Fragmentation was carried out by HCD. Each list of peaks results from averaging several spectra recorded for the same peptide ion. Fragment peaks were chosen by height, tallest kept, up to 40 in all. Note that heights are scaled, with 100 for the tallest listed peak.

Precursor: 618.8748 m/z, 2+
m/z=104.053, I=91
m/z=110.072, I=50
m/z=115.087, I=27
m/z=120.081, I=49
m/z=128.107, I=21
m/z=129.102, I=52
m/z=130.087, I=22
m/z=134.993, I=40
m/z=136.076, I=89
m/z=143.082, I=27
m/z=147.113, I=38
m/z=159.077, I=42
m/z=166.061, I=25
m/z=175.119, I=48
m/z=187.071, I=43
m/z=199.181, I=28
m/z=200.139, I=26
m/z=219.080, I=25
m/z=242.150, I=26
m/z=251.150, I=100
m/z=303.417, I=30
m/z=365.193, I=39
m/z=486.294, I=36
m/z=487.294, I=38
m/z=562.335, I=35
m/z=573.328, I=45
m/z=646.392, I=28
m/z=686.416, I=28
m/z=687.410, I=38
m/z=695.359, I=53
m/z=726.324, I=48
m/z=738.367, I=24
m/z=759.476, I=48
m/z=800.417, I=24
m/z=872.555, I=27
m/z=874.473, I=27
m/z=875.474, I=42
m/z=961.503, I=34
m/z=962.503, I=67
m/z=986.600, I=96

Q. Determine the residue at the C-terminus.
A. R (arginine).

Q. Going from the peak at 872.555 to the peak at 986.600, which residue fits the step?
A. The difference is 114.045, which corresponds to asparagine (N), residue mass 114.043.

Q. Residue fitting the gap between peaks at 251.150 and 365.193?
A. With a residue mass of 114.043, asparagine (N) matches the gap of 114.043.

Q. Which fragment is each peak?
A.
110.072,immonium H
175.119,y1
251.150,b2
365.193,b3
562.335,y10(2+)
646.392,y6
759.476,y7
872.555,y8
986.600,y9

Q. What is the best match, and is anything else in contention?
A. LHNIIISAISR 99%

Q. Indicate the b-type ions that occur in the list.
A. b2 and b3.

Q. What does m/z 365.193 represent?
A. Ion b3 is the peak at m/z 365.193: the first 3 residues (LHN), charge 1+.